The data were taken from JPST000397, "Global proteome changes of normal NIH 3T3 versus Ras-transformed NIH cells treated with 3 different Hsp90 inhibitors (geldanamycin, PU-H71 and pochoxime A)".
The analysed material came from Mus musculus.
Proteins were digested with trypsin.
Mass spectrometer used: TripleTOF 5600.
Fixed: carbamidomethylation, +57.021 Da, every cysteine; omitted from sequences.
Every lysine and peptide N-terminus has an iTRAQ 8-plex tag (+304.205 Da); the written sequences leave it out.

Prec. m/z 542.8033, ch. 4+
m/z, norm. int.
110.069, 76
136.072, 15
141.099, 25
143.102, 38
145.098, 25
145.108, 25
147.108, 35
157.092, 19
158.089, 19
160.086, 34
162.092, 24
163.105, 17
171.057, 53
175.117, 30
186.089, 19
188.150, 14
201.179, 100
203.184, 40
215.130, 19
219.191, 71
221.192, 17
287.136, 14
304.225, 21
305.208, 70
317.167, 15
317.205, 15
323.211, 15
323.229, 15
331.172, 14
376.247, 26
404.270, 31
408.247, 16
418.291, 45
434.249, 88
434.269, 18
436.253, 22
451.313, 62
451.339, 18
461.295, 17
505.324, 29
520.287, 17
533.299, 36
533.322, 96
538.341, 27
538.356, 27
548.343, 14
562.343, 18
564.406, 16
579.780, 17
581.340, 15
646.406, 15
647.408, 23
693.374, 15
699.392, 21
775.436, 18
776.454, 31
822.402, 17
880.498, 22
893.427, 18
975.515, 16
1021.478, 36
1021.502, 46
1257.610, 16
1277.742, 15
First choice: MEQEAQHVLFLSK
Certainty: firm
Runners-up: none
Modified residues: only the fixed ones
Theoretical neutral mass: 2167.1921 Da
Precursor error: -3.7 ppm
Share of listed intensity explained: 16%
Bonds covered: 8 of 12
Protein: Coiled-coil domain-containing protein 137 (Ccdc137, Q8R0K4)
Position in protein: 129-141
Organism: Mus musculus
Stretches of unproven order: E2-E4, L9-L11
Peak assignments:
110.069: imm(H)
451.313: y1
1021.502: b6
538.356: y2
436.253: b1
893.427: b5
822.402: b4
579.780: b7++
1257.610: b8